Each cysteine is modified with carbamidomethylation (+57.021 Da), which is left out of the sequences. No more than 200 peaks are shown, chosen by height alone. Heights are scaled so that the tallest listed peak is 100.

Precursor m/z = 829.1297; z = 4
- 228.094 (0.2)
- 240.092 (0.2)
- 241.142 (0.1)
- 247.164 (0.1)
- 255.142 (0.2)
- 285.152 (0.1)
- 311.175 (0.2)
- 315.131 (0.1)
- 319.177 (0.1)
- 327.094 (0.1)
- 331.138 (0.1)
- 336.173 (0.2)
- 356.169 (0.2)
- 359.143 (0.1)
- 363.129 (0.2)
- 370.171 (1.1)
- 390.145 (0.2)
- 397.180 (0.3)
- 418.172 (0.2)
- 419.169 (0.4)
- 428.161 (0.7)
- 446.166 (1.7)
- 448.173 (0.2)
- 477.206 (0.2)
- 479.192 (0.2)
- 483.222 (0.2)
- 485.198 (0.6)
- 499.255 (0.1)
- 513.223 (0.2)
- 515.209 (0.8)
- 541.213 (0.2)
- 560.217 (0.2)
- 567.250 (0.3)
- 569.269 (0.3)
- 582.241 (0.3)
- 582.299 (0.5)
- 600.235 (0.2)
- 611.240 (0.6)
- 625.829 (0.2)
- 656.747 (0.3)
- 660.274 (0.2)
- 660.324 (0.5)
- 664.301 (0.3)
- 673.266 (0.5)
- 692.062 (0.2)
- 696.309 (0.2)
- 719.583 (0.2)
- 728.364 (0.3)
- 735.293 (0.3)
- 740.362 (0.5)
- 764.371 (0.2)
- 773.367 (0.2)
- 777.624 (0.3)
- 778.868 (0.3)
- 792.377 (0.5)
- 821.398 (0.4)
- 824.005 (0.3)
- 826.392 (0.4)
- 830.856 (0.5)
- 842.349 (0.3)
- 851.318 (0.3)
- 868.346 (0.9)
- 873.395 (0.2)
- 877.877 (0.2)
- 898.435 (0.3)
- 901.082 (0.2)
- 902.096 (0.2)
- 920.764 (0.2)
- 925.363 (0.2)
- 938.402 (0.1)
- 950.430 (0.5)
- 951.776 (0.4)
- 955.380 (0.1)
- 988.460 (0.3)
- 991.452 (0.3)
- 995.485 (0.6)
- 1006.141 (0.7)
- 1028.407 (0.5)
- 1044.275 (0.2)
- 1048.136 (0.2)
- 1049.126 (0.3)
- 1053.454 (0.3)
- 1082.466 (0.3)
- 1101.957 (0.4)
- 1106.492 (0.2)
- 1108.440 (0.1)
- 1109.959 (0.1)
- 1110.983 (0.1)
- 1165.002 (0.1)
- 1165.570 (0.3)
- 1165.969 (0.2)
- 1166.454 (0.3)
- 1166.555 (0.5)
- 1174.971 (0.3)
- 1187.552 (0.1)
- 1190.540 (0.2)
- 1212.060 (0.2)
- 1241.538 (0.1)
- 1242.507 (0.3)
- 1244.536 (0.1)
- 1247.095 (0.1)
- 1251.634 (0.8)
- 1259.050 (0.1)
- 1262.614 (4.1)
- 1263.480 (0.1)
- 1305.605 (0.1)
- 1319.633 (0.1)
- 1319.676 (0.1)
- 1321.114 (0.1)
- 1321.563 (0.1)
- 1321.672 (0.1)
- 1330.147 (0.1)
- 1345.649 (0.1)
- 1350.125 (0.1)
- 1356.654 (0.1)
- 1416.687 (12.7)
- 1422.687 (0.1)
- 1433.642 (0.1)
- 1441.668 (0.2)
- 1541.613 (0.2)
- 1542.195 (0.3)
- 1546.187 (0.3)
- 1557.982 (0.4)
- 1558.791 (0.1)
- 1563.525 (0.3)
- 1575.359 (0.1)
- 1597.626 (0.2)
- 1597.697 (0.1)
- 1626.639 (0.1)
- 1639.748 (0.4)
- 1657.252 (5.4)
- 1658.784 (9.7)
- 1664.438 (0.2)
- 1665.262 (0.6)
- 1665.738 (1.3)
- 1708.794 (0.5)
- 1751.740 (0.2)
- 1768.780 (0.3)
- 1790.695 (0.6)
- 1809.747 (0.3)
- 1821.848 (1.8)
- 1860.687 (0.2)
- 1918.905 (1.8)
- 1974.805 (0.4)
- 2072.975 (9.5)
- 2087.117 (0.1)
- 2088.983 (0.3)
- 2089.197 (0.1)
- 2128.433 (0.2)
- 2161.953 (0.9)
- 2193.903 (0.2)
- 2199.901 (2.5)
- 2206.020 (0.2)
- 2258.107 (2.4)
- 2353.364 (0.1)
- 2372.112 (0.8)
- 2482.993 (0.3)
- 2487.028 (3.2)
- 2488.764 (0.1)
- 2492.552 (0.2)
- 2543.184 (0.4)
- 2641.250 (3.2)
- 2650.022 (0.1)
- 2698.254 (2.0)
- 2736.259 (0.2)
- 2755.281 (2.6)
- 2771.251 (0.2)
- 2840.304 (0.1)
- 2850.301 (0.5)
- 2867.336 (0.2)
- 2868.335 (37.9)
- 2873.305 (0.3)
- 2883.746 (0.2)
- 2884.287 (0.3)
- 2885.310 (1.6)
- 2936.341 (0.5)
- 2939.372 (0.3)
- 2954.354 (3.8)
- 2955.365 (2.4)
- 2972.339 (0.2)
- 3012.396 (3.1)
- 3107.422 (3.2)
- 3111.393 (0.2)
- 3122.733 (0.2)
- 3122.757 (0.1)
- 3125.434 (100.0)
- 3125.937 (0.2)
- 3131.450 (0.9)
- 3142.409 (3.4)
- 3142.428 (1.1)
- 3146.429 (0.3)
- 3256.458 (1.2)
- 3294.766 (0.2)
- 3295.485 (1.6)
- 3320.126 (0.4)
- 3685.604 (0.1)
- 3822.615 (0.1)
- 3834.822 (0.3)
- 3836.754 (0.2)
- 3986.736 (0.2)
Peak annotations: 582.299 [y12 2+], 826.392 [y17 2+], 1708.794 [y18], 1821.848 [y19], 1918.905 [y20], 988.460 [y21 2+], 2072.975 [y22], 2258.107 [y24], 2641.250 [y28], 1321.114 [y28 2+], 2698.254 [y29], 2755.281 [y30], 2868.335 [y31], 3012.396 [y33], 3256.458 [y35], 359.143 [b4], 446.166 [b5], 673.266 [b8], 1241.538 [b14], 255.142 [y2-NH3], 2850.301 [y31-H2O], 428.161 [b5-H2O], 541.213 [b6-H2O], 1321.563 [b15-NH3], 1259.050 [b28-NH3 2+], 1657.252 [prec 2+], 315.131 [internal-QGE], 483.222 [internal-PP[Oxidation]GSQ], 569.269 [internal-PGNDGK]
Candidate peptides:
- GM[Oxidation]PGSP[Oxidation]GGPGNDGKPGPP[Oxidation]GSQGESGRP[Oxidation]GPP[Oxidation]GPSGPR 20%
- GMP[Oxidation]GSP[Oxidation]GGPGNDGKPGPP[Oxidation]GSQGESGRP[Oxidation]GPPGPSGP[Oxidation]R 15%
The peaks do not settle the modification site.

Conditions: Sample: Mus musculus. Sample details: material: sperm from caudal epididymis; time: 8 weeks old; multiplexed genotypes: Tmem232 knockout and wild type. The peptides result from digestion with trypsin. The experiment used timsTOF Pro as its mass spectrometer. Note that fragments of known charge are reported as if singly charged.